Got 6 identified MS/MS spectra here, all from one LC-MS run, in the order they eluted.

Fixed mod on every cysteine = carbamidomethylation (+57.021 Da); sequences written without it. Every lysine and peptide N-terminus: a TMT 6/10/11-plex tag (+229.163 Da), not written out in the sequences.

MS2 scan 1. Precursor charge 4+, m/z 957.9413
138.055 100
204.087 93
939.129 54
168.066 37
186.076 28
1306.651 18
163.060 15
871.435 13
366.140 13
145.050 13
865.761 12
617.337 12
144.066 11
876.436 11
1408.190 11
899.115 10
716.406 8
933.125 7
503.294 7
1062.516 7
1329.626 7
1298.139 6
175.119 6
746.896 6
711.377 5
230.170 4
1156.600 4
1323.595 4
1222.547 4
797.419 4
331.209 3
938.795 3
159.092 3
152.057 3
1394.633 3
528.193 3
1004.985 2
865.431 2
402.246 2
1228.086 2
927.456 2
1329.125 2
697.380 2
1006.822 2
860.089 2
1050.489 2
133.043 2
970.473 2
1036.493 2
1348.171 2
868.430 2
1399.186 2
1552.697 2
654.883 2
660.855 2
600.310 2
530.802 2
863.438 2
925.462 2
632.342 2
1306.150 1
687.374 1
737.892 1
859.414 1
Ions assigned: 175.12 is y1 +R | 331.21 is y3 +GV | 402.25 is y4 +A | 503.29 is y5 +T | 617.34 is y6 +N | 716.41 is y7 +V | 876.44 is y8 +C | 1062.52 is y9 +W | 1222.55 is y10 +C | 1323.60 is y11 +T | 1394.63 is y12 +A | 1552.70 is y14 +GT | 530.80 is b5^2 | 600.31 is y6-NH3 | 859.41 is y8-NH3 | 138.06 is ox HexNAc fragment | 144.07 is ox HexNAc fragment | 168.07 is ox HexNAc-2H2O | 186.08 is ox HexNAc-H2O | 204.09 is ox HexNAc | 366.14 is ox HexHexNAc | 528.19 is ox Hex2HexNAc | 871.44 is Y0^3 | 939.13 is Y1^3 | 1006.82 is Y2^3 | 1306.65 is Y0^2 | 1408.19 is Y1^2 | 133.04 is Imm-C(cam) | 159.09 is Imm-W | 230.17 is whole tag
Best match: AKQCNGTATCWCVNTAGVR with an N-glycan of about 1216 Da, composition not settled, 0.90

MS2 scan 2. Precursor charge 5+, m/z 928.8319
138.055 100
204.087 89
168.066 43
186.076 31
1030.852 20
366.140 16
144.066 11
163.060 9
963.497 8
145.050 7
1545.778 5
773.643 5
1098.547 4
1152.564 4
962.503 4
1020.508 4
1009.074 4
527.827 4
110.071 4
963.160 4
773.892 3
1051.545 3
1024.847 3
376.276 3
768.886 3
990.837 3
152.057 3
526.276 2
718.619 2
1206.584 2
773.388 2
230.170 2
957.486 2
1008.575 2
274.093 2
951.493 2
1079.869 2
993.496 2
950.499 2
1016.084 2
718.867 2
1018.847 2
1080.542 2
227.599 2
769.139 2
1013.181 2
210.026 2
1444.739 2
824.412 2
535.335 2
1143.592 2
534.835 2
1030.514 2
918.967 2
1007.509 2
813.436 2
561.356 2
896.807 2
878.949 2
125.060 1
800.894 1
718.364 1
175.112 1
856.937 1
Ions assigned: 376.28 is y1 +K | 918.97 is y14^2 | 813.44 is b5 | 950.50 is b6 +H | 1051.55 is b7 +T | 526.28 is b7^2 | 856.94 is b13^2 | 993.50 is b15^2 +CL | 138.06 is ox HexNAc fragment | 144.07 is ox HexNAc fragment | 168.07 is ox HexNAc-2H2O | 186.08 is ox HexNAc-H2O | 204.09 is ox HexNAc | 366.14 is ox HexHexNAc | 773.39 is Y1^4 | 963.16 is Y0^3 | 1030.85 is Y1^3 | 1098.55 is Y2^3 | 1152.56 is Y3^3 | 1206.58 is Y4^3 | 1545.78 is Y1^2 | 110.07 is Imm-H | 230.17 is whole tag | 773.64 is Y1^4 13C | 773.89 is Y1^4 13C2 | 963.50 is Y0^3 13C
Best match: FTFTSHTPGEHQICLHSNSTK with an N-glycan of about 1753 Da, composition not settled, 0.90

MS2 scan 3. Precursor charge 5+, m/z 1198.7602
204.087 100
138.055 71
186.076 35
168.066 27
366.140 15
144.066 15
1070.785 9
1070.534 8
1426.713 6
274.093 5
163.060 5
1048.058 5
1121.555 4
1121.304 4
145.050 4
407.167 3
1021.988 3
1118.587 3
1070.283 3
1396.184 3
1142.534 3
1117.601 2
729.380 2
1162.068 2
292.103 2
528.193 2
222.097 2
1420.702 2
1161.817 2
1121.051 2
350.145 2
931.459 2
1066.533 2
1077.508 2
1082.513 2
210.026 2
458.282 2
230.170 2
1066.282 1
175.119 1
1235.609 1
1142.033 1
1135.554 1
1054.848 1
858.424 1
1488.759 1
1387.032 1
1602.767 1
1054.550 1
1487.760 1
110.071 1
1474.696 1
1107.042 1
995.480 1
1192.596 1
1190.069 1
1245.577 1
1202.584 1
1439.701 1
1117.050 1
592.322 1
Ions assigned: 175.12 is y1 +R | 592.32 is y5 | 729.38 is y6 +H | 858.42 is y7 +E | 995.48 is y8 +H | 1082.51 is y9 +S | 1245.58 is y10 +Y | 1474.70 is y12 +TQ | 1021.99 is y17^2 | 1135.55 is y19^2 +VQ | 1235.61 is y21^2 +SL | 1396.18 is y24^2 +PSH | 1439.70 is y25^2 +S | 1077.51 is y18-NH3^2 | 1488.76 is b24-NH3^2 | 138.06 is ox HexNAc fragment | 144.07 is ox HexNAc fragment | 168.07 is ox HexNAc-2H2O | 186.08 is ox HexNAc-H2O | 204.09 is ox HexNAc | 366.14 is ox HexHexNAc | 528.19 is ox Hex2HexNAc | 1070.28 is Y1^4 | 1121.05 is Y2^4 | 1426.71 is Y1^3 | 110.07 is Imm-H | 230.17 is whole tag | 1070.53 is Y1^4 13C | 1070.79 is Y1^4 13C2 | 1121.30 is Y2^4 13C | 1121.56 is Y2^4 13C2
Best match: LENITNPWSPSHSLVQPTLEQTQYSHEHQAAFR carrying about 1915 Da of N-glycan of unsettled composition, 0.90

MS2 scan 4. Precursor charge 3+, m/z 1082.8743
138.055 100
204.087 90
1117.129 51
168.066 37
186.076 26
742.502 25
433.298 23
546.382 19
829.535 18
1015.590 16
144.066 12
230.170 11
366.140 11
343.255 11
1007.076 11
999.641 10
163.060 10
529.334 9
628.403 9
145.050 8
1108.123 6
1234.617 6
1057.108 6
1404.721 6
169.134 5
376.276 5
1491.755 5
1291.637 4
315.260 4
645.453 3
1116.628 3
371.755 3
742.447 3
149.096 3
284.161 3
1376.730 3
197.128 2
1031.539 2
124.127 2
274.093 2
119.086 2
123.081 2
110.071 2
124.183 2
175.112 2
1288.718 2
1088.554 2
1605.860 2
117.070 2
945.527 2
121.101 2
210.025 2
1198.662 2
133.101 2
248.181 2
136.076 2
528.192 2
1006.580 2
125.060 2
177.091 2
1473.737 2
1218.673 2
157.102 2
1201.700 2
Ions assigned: 376.28 is y1 +K | 433.30 is y2 +G | 546.38 is y3 +I | 645.45 is y4 +V | 742.50 is y5 +P | 371.76 is y5^2 | 829.54 is y6 +S | 999.64 is y8 +GI | 1201.70 is y10 +SD | 343.26 is b1 +I | 529.33 is b2 +W | 628.40 is b3 +V | 742.45 is b4 +N | 1031.54 is b7 +SSD | 1088.55 is b8 +G | 315.26 is a1 | 138.06 is ox HexNAc fragment | 144.07 is ox HexNAc fragment | 168.07 is ox HexNAc-2H2O | 186.08 is ox HexNAc-H2O | 204.09 is ox HexNAc | 366.14 is ox HexHexNAc | 528.19 is ox Hex2HexNAc | 1015.59 is Y0^2 | 1117.13 is Y1^2 | 1218.67 is Y2^2 | 169.13 is int PV-CO | 197.13 is int PV | 284.16 is int SPV | 230.17 is whole tag
Best match: IWVN[+1216.4229]SSDGISPVIGK, 0.90
PTMs: an N-glycan of composition HexNAc2Hex5 on N4; Monoisotopic mass: 3245.5842 Da; Error: +5.2 ppm; Cleavages seen: 13 of 14; Order not shown by the fragments: S6-D7

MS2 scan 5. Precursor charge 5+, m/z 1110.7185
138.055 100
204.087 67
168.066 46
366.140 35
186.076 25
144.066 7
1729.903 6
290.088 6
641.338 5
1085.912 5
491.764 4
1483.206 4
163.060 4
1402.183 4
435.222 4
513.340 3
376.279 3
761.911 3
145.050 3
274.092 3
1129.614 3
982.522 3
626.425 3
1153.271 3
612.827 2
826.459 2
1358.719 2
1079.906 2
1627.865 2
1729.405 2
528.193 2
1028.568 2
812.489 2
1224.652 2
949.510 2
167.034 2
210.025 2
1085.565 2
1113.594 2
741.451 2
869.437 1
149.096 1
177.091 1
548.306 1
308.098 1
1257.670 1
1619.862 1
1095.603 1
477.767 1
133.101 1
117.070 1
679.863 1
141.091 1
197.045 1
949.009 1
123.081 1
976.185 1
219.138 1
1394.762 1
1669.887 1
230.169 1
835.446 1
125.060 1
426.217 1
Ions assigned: 376.28 is y1 +K | 513.34 is y2 +H | 626.43 is y3 +I | 741.45 is y4 +D | 812.49 is y5 +A | 1028.57 is y7 +SE | 1129.61 is y8 +T | 1257.67 is y9 +Q | 1358.72 is y10 +T | 679.86 is y10^2 | 869.44 is b6 | 435.22 is b6^2 | 982.52 is b7 +I | 491.76 is b7^2 | 1095.60 is b8 +L | 548.31 is b8^2 | 1224.65 is b9 +E | 612.83 is b9^2 | 641.34 is b10^2 +G | 1394.76 is b11 +L | 761.91 is b12^2 +Q | 1669.89 is b13 +F | 835.45 is b13^2 | 949.01 is b15^2 +NL | 426.22 is b6-H2O^2 | 138.06 is ox HexNAc fragment | 144.07 is ox HexNAc fragment | 168.07 is ox HexNAc-2H2O | 186.08 is ox HexNAc-H2O | 204.09 is ox HexNAc | 290.09 is ox NeuGc-H2O | 308.10 is ox NeuGc | 366.14 is ox HexHexNAc | 528.19 is ox Hex2HexNAc | 1153.27 is Y1^3 | 1627.87 is Y0^2 | 1729.41 is Y1^2 | 949.51 is b15^2 13C | 1729.90 is Y1^2 13C
Best match: GDTHTQILEGLQFNLTQTSEADIHK with an N-glycan of about 2295 Da, composition not settled, 0.90

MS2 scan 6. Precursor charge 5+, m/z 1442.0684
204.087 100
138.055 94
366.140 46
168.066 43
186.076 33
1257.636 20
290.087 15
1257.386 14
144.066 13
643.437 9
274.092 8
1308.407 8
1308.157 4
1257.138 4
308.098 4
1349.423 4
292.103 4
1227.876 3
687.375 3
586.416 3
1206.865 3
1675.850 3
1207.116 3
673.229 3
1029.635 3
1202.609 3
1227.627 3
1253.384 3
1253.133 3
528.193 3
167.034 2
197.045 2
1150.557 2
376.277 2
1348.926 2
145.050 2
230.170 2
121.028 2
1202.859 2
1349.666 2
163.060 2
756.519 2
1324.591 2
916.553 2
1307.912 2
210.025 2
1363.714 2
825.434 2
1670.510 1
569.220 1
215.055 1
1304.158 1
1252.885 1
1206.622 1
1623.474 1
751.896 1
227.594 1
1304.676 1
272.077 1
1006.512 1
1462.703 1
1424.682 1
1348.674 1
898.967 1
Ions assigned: 376.28 is y1 +K | 586.42 is y3 +PL | 643.44 is y4 +G | 756.52 is y5 +I | 916.55 is y6 +C | 1029.64 is y7 +L | 687.38 is b7^2 | 751.90 is b8^2 +E | 825.43 is b9^2 +F | 898.97 is b10^2 +F | 1006.51 is b12^2 +SQ | 1150.56 is b15^2 +GCA | 138.06 is ox HexNAc fragment | 144.07 is ox HexNAc fragment | 168.07 is ox HexNAc-2H2O | 186.08 is ox HexNAc-H2O | 204.09 is ox HexNAc | 274.09 is ox NeuAc-H2O | 292.10 is ox NeuAc | 366.14 is ox HexHexNAc | 528.19 is ox Hex2HexNAc | 1257.14 is Y1^4 | 1307.91 is Y2^4 | 1675.85 is Y1^3 | 230.17 is whole tag | 1257.39 is Y1^4 13C | 1257.64 is Y1^4 13C2 | 1308.16 is Y2^4 13C | 1308.41 is Y2^4 13C2
Best match: INHCKFDEFFSQGCAPGYEKNSTLCDLCIGPLK, glycosylated (about 2384 Da of glycan, composition uncertain), 0.90

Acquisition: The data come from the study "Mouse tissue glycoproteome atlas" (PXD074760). Sample species: Mus musculus. RIPA lysis, acetone precipitation, reduction/alkylation, trypsin digestion, TMT11plex labelling per tissue (5 male, 5 female, pooled reference), ZIC-HILIC glycopeptide enrichment; nanoLC on Aurora column, Orbitrap Exploris 240, positive DDA, stepped HCD for glycopeptides. Sample conditions: strain: C57BL/6N; material: small intestine; extract: glycopeptide enriched (ZIC-HILIC); sex: 5 male and 5 female mice plus pooled reference in one TMT set. Proteins were digested with trypsin. The fragmentation method was HCD, and the measurements were made on Orbitrap Exploris 240.